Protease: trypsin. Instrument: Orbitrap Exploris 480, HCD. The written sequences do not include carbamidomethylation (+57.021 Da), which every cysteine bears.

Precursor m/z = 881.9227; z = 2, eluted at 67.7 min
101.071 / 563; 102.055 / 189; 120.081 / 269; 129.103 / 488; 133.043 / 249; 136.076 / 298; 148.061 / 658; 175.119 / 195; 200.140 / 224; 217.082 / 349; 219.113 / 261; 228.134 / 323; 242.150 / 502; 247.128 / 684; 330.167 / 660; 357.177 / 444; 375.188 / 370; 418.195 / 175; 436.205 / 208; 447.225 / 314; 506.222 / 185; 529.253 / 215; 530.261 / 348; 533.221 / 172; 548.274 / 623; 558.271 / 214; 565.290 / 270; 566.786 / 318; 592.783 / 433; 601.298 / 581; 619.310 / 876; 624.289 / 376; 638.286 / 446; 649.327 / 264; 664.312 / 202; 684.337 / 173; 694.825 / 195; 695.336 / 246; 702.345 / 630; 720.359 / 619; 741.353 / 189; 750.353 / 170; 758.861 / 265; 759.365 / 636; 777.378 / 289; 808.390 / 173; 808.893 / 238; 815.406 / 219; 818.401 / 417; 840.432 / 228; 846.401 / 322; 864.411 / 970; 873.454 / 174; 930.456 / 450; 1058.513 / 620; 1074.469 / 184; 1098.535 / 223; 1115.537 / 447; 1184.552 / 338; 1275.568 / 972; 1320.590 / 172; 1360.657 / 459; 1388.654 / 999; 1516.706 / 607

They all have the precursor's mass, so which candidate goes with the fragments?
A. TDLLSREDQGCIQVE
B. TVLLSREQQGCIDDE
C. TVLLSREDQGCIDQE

Selected: A, TDLLSREDQGCIQVE.

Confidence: very strong, 99%
Fragment ions:
  101.07 immonium Q
  102.06 immonium E
  133.04 immonium C(cam)
  148.06 y1
  217.08 b2
  247.13 y2
  330.17 b3
  357.18 y3-18
  375.19 y3
  558.27 b10(2+)
  638.29 b11(2+)
  694.83 b12(2+)
  750.35 b13-17(2+)
  758.86 b13(2+)
  808.39 b14(2+)
  808.89 b14(2+)+i
  930.46 b8
  1058.51 b9
  1115.54 b10
  1275.57 b11
  1320.59 y11
  1360.66 a12
  1388.65 b12
  1516.71 b13